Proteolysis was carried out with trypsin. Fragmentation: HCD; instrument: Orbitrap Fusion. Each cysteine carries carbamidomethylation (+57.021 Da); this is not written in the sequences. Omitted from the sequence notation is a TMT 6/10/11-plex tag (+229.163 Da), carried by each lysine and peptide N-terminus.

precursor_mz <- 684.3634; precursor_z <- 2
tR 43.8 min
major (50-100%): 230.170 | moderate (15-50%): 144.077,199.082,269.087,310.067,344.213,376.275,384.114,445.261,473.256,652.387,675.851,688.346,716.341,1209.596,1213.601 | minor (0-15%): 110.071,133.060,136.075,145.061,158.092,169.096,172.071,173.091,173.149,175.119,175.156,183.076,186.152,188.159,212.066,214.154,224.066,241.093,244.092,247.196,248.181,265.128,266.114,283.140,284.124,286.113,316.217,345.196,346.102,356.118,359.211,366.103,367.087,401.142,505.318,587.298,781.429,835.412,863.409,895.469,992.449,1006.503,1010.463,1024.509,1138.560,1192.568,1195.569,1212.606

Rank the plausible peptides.
NENEFEK, probability 0.99

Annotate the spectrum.
intact tag 230.170, a1 316.217, b1 344.213, y1 376.275, a2 445.261, b2 473.256, y2 505.318, b3 587.298, y3 652.387, precursor-NH3^2 675.851, a4 688.346, b4 716.341, y4 781.429, a5 835.412, b5 863.409, y5 895.469, b6 992.449, y6-H2O 1006.503, y6 1024.509

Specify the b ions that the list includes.
b1, b2, b3, b4, b5 and b6.